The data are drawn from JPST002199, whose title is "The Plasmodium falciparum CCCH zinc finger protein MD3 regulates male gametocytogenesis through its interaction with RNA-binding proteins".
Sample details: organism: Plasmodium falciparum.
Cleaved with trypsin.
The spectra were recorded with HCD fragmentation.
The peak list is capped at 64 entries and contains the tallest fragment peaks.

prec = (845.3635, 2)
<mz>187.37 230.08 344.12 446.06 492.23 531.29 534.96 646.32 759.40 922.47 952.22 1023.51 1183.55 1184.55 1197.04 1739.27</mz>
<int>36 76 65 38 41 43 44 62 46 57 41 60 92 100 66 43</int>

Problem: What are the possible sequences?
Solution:
  DNNYC(+57.02)TYLDEINR (0.99)

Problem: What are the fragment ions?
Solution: {"531.29": "y4", "646.32": "y5", "759.40": "y6", "922.47": "y7", "1023.51": "y8", "1183.55": "y9", "230.08": "b2", "344.12": "b3", "1184.55": "y9 isotope"}

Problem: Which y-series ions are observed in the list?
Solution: y4, y5, y6, y7, y8 and y9.

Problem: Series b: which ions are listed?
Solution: b2 and b3.

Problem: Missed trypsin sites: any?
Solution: Missed sites: 0.

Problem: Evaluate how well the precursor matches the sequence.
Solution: Computed m/z 845.3623, giving +1.4 ppm error.